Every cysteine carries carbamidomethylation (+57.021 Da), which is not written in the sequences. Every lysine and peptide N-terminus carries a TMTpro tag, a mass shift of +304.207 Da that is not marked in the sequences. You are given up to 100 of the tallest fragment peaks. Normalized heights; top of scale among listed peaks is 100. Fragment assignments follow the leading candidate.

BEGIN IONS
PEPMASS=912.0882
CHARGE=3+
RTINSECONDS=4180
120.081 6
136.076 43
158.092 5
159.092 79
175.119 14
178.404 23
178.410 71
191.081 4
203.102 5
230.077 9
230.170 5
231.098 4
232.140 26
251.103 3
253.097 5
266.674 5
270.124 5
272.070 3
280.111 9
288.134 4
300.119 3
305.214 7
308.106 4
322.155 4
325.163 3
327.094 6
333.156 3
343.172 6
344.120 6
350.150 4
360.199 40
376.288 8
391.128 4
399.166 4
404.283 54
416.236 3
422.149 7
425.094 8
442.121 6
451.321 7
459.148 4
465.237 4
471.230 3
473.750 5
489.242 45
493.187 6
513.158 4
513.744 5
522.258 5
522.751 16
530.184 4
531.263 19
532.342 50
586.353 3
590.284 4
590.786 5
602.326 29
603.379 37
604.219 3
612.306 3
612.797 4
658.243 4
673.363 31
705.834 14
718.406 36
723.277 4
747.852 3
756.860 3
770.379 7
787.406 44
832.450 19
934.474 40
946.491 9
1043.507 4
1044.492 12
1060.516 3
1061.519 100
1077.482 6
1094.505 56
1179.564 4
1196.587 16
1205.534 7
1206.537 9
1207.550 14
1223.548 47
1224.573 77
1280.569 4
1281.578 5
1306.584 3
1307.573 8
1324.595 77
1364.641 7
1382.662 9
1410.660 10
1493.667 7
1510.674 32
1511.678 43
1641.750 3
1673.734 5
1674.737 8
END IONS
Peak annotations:
y1 175.119
y2 232.140
y3 360.199
y4 489.242
y5 602.326
y6 673.363
y7 787.406
y8 934.474
y9 1094.505
y10 1223.548
y11 1324.595
y12 1510.674
y13 1673.734
b1 404.283
b2 532.342
b3 603.379
b4 718.406
b5 832.450
b6 946.491
b7 1061.519
b8 1224.573
b9 1410.660
y1-NH3 158.092
y3-NH3 343.172
y4-H2O 471.230
y7-NH3 770.379
y9-NH3 1077.482
y10-H2O 1205.534
y11-H2O 1306.584
y11-NH3 1307.573
b3-NH3 586.353
b7-H2O 1043.507
b7-NH3 1044.492
b8-NH3 1207.550
a1 376.288
a8 1196.587
a9 1382.662
internal TE-CO 203.102
internal DN 230.077
internal TE 231.098
internal WT-H2O 270.124
internal CF-CO 280.111
internal WT 288.134
internal CF 308.106
internal YW-CO 322.155
internal FNA 333.156
internal DNN 344.120
internal YW 350.150
internal TEC 391.128
internal CFN 422.149
internal DNND 459.148
internal CFNA 493.187
immonium F 120.081
immonium Y 136.076
immonium W 159.092
whole tag 305.214
y10-H2O iso1 1206.537
y12 iso1 1511.678
y13 iso1 1674.737
Possible identities:
1) VQADNNDYWTECFNALEQGR 0.99
Chemical formula: C111[13C]7H173N31[15N]2O40S
Calculated monoisotopic mass: 2733.2414 Da
Mass error: +0.5 ppm
Backbone bonds with an ion: 19 of 19
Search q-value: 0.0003
Protein: Mediator of RNA polymerase II transcription subunit 13-like (MED13L, Q71F56)
Precursor neutral mass: 2733.243 Da
Residues the ladder does not order: none

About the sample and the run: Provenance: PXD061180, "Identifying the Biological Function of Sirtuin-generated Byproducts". Sample origin: Homo sapiens. The sample: strain: HCT116; material: cell lysate; extract: soluble fraction after 48-58 °C heat gradient; multiplexed treatments: water control, O-acetyl-ADP-ribose, ADP-ribose, nicotinamide, NAD, AMP (1 mM each). Digestion was done with trypsin. Spectra were recorded on Orbitrap Fusion Lumos using HCD fragmentation.